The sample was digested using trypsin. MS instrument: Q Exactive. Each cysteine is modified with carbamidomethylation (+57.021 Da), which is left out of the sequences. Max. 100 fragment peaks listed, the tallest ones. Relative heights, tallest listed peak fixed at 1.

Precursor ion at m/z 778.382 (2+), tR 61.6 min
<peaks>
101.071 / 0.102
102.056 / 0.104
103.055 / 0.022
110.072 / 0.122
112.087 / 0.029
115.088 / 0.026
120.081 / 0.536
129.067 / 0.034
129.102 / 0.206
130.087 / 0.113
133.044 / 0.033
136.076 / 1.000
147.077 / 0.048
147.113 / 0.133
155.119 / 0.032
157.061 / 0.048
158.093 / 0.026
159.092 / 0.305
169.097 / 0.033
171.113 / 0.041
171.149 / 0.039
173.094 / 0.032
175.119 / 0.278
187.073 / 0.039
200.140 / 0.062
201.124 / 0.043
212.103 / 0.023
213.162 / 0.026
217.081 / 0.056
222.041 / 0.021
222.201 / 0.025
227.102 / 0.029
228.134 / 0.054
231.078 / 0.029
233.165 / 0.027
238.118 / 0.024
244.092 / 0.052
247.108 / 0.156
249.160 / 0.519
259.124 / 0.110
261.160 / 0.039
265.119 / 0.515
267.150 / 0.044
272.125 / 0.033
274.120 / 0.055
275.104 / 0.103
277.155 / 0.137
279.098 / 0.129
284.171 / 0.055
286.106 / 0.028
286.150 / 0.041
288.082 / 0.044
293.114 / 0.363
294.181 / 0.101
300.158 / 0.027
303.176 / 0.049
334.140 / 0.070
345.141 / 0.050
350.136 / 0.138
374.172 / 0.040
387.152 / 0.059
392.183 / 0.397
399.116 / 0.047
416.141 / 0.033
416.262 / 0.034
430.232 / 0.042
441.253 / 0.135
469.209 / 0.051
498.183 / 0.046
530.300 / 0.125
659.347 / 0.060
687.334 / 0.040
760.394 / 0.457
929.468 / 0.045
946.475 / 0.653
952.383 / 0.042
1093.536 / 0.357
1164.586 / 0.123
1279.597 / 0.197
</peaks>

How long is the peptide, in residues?
Its length is 12 residues.

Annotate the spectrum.
y(1) (175.12); y(2) (303.18); y(3) (416.26); y(4) (530.30); y(5) (659.35); y(6) (760.39); y(7) (946.48); y(8) (1093.54); y(9) (1164.59); y(10) (1279.60); b(2) (277.16); b(3) (392.18); y(1)-NH3 (158.09); y(2)-NH3 (286.15); b(3)-H2O (374.17); a(2) (249.16); int DA (187.07); int NL-CO (200.14); int NL (228.13); int EN (244.09); int YD (279.10); int DAF (334.14); int TEN (345.14); int YDA (350.14); Q immonium (101.07); E immonium (102.06); R-NH3 immonium (112.09); F immonium (120.08); Y immonium (136.08); W immonium (159.09)

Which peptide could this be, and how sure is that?
LYDAFWTENLQR
Est. probability: 99%

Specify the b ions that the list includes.
b2 and b3.

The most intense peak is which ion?
m/z 136.076 represents Y immonium, namely the immonium ion of tyrosine.

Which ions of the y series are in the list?
y1, y2, y3, y4, y5, y6, y7, y8, y9 and y10.

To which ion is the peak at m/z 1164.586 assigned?
Ion: y(9). m/z: 1164.586. Corresponds to the last 9 residues (AFWTENLQR), charge 1+.